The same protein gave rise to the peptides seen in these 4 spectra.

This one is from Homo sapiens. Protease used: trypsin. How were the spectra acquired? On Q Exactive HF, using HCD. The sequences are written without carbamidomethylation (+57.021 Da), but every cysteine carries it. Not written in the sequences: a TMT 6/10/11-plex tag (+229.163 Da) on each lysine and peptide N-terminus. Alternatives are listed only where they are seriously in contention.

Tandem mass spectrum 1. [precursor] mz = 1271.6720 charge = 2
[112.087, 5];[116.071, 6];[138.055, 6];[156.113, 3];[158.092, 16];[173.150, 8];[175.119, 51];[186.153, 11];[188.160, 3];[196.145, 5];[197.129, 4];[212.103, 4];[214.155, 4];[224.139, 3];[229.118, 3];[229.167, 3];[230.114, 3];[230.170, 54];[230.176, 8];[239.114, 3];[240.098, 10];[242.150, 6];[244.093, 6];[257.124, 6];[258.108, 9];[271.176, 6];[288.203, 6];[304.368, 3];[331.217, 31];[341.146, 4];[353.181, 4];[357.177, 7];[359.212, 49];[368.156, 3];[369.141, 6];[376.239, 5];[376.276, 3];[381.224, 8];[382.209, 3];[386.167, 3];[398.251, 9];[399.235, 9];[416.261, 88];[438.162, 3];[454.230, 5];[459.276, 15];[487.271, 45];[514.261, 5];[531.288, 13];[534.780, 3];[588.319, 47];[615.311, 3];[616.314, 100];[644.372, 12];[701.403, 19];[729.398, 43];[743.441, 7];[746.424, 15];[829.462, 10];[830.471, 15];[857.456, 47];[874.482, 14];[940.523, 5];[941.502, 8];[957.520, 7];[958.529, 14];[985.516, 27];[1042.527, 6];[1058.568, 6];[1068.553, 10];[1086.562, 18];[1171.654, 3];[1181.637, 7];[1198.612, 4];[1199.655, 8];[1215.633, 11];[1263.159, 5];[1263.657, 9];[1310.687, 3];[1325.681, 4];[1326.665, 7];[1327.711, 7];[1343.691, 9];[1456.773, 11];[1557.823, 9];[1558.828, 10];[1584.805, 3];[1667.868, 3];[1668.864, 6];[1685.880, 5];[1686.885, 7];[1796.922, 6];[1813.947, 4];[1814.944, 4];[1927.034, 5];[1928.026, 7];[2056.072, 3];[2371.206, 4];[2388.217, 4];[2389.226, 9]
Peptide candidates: {"EQELQQTLQQEQSVLDQLR": 0.99}
Fragment ions:
y1 175.12
y2 288.20
y3 416.26
y4 531.29
y5 644.37
y6 743.44
y7 830.47
y8 958.53
y10 1215.63
y11 1343.69
y12 1456.77
y13 1557.82
y14 1685.88
y15 1813.95
y16 1927.03
y17 2056.07
b1 359.21
b2 487.27
b3 616.31
b4 729.40
b5 857.46
b6 985.52
b7 1086.56
b8 1199.66
b9 1327.71
b11 1584.81
y1-NH3 158.09
y2-NH3 271.18
y3-H2O 398.25
y3-NH3 399.24
y4-NH3 514.26
y8-H2O 940.52
y8-NH3 941.50
y10-NH3 1198.61
y11-H2O 1325.68
y11-NH3 1326.67
y14-H2O 1667.87
y14-NH3 1668.86
y15-NH3 1796.92
b7-H2O 1068.55
b8-H2O 1181.64
b9-NH3 1310.69
a1 331.22
a2 459.28
a3 588.32
a4 701.40
a5 829.46
a6 957.52
a7 1058.57
a8 1171.65
p-NH3 2+ 1263.16
QT-H2O internal 212.10
LQ-CO internal 214.16
LD internal 229.12
QT internal 230.11
QE-H2O internal 240.10
LQ internal 242.15
DQ internal 244.09
QQ internal 257.12
QE internal 258.11
LDQ internal 357.18
QQE-H2O internal 368.16
QQE internal 386.17
imm. R-NH3 112.09
tag ion 230.17
p-NH3 2+ isotope 1263.66
y13 isotope 1558.83
y14 isotope 1686.89
y15 isotope 1814.94
y16 isotope 1928.03

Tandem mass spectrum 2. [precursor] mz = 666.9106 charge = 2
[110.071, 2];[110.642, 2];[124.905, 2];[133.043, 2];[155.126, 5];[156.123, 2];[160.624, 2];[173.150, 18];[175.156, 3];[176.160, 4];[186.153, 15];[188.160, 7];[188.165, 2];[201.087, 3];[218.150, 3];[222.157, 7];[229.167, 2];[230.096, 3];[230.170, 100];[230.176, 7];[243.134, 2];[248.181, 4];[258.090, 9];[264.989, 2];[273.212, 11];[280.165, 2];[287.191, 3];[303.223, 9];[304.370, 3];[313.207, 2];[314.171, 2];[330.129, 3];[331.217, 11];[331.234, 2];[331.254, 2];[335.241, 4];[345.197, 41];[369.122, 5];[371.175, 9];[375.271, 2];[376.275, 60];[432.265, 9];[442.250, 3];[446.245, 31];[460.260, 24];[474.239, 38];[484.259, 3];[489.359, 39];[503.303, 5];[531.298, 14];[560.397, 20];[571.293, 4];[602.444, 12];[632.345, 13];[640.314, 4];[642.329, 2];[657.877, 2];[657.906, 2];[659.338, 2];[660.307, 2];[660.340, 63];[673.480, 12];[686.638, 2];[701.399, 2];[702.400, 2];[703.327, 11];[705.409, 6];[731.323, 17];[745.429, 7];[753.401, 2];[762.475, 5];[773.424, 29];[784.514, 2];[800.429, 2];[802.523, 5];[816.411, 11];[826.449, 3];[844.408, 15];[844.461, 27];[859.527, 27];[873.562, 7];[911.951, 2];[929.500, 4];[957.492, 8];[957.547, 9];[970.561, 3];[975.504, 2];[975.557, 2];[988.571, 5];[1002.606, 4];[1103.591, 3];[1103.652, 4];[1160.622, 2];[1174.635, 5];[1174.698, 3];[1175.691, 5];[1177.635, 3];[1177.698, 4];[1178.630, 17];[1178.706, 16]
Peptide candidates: {"TEAEIALK": 0.99}
Fragment ions:
y1 376.28
y2 489.36
y3 560.40
y4 673.48
y5 802.52
y6 873.56
y7 1002.61
b1 331.22
b2 460.26
b3 531.30
b4 660.34
b5 773.42
b6 844.46
b7 957.55
y5-H2O 784.51
b2-H2O 442.25
b4-H2O 642.33
b6-H2O 826.45
a1 303.22
a2 432.27
a3 503.30
a4 632.35
a5 745.43
p-H2O 2+ 657.91
AEI internal 314.17
EAE internal 330.13
tag ion 230.17
Looks chimeric with: DEPCLLK/2 at m/z 666.88, with b2 474.24, b3 571.29, y3 602.44, b4 731.32, y4 762.48, b5 844.41, y5 859.53, b6 957.49, y6 988.57

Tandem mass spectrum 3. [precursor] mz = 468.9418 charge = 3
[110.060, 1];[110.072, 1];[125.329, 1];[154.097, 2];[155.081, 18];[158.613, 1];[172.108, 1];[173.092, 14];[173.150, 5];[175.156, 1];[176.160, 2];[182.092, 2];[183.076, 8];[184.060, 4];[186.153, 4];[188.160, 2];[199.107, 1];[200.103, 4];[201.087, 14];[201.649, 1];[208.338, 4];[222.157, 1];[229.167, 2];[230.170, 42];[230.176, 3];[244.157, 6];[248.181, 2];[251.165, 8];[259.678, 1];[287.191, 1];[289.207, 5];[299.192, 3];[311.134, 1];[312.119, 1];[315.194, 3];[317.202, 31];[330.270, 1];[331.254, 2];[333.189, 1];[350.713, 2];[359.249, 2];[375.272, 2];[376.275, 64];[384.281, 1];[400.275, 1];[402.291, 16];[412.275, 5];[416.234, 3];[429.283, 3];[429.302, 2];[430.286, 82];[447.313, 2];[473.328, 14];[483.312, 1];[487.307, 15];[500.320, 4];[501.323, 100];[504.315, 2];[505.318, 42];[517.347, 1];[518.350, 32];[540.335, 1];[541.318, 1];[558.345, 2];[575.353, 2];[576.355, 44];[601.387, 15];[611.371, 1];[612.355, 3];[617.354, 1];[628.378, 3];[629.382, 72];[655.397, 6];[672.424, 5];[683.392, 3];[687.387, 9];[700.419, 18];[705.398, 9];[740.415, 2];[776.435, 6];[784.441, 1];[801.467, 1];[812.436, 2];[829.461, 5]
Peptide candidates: {"SLAQAEAEK": 0.99}
Fragment ions:
y1 376.28
y2 505.32
y3 576.36
y4 705.40
y5 776.44
b1 317.20
b2 430.29
b3 501.32
b4 629.38
b5 700.42
b6 829.46
y1-NH3 359.25
y2-H2O 487.31
y2-H2O 2+ 244.16
y3-H2O 558.35
y4-H2O 687.39
b2-H2O 412.28
b3-H2O 483.31
b4-H2O 611.37
b4-NH3 612.36
b5-NH3 683.39
b6-NH3 812.44
a1 289.21
a2 402.29
a3 473.33
a4 601.39
a5 672.42
a6 801.47
AQ-CO internal 172.11
AE-CO internal 173.09
AE-H2O internal 183.08
AQ internal 200.10
AE internal 201.09
tag ion 230.17

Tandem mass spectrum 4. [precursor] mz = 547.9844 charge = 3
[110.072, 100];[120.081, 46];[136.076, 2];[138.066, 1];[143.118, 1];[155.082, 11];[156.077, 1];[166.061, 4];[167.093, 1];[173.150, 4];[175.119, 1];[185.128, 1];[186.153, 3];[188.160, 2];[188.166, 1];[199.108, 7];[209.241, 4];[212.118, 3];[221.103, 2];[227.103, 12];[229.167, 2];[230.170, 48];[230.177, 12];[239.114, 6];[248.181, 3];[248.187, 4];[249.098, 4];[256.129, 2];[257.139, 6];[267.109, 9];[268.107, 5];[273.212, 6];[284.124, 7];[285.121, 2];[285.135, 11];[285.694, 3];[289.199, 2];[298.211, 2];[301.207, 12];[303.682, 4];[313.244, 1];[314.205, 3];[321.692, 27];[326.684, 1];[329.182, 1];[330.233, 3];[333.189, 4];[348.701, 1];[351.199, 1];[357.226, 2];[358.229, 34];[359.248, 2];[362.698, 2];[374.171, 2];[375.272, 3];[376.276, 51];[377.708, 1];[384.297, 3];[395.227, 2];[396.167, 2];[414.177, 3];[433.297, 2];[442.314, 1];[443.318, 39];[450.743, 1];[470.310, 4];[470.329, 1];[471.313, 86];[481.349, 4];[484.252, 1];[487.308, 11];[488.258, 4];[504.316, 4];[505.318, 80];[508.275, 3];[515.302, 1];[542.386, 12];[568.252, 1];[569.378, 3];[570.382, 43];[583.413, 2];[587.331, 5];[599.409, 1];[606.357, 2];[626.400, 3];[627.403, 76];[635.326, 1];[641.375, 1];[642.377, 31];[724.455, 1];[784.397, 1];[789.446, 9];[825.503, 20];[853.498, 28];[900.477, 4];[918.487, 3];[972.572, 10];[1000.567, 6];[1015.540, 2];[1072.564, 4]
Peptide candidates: {"AGLVGPEFHEK": 0.99}
Fragment ions:
y1 376.28
y2 505.32
y3 642.38
y3 2+ 321.69
y4 789.45
y4 2+ 395.23
y5 918.49
y6 1015.54
y6 2+ 508.28
y7 1072.56
b1 301.21
b2 358.23
b3 471.31
b4 570.38
b5 627.40
b6 724.46
b7 853.50
b8 1000.57
y1-NH3 359.25
y2-H2O 487.31
y5-H2O 900.48
y5-H2O 2+ 450.74
a1 273.21
a2 330.23
a3 443.32
a4 542.39
a5 599.41
a7 825.50
a8 972.57
GP internal 155.08
PE-CO internal 199.11
PE internal 227.10
HE-CO internal 239.11
HE-H2O internal 249.10
FH-CO internal 257.14
HE internal 267.11
GPE internal 284.12
FH internal 285.14
PEF internal 374.17
EFH-H2O internal 396.17
EFH internal 414.18
imm. H 110.07
imm. F 120.08
tag ion 230.17

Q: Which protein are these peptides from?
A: Plectin (PLEC, Q15149).